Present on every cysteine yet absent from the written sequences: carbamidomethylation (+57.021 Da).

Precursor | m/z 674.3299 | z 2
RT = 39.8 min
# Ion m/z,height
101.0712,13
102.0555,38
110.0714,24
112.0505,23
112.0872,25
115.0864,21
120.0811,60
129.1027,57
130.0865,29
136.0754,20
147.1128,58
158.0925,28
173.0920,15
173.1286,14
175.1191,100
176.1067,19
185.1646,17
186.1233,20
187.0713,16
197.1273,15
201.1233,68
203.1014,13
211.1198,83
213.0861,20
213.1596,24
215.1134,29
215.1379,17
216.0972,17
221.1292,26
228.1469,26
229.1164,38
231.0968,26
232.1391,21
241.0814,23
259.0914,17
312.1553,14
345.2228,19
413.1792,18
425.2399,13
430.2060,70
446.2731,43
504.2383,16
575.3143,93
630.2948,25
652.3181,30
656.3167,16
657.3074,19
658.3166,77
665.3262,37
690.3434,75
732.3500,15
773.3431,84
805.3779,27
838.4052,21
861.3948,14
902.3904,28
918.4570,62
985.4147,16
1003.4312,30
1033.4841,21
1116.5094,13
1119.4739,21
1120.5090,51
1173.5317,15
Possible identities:
1. ARSDLDDETIGR: 99%
Precursor error: +1.9 ppm; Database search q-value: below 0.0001; Protein match: Intermediate filament protein ifb-1 (ifb-1, Q19289); Protein positions: 229-240; Protein's organism: Caenorhabditis elegans; Measured neutral mass: 1346.645 Da
Peak annotations: y1 (175.1191); y5 (575.3143); b7 (773.3431); b2-NH3 (211.1198); b6 (658.3166); y6 (690.3434); b4 (430.2060); y8 (918.4570); y10 (1120.5090); y4 (446.2731); E immonium (102.0555); p-H2O++ (665.3262); b9 (1003.4312); y2-NH3 (215.1134); y1-NH3 (158.0925); b8 (902.3904); y7 (805.3779); b2 (228.1469); int(ET) (231.0968); R-NH3 immonium (112.0872); y11-NH3++ (630.2948); y9 (1033.4841); y2 (232.1391); int(ET-H2O) (213.0861); y3 (345.2228); b4-NH3 (413.1792); int(TI) (215.1379); b9-H2O (985.4147); int(TI-H2O) (197.1273); b11 (1173.5317); b10 (1116.5094); int(ET-CO) (203.1014)
Likely co-fragmented peptide: VEEEEEVEEAR/2 at m/z 674.30, with b2 (229.1164); y4 (504.2383); y6 (732.3500); y7 (861.3948); y9 (1119.4739)

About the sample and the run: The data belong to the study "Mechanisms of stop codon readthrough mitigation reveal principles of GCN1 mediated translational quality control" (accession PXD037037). Species in the dataset: Caenorhabditis elegans and Homo sapiens. The digesting enzyme was trypsin. Instrument: Q Exactive HF, HCD.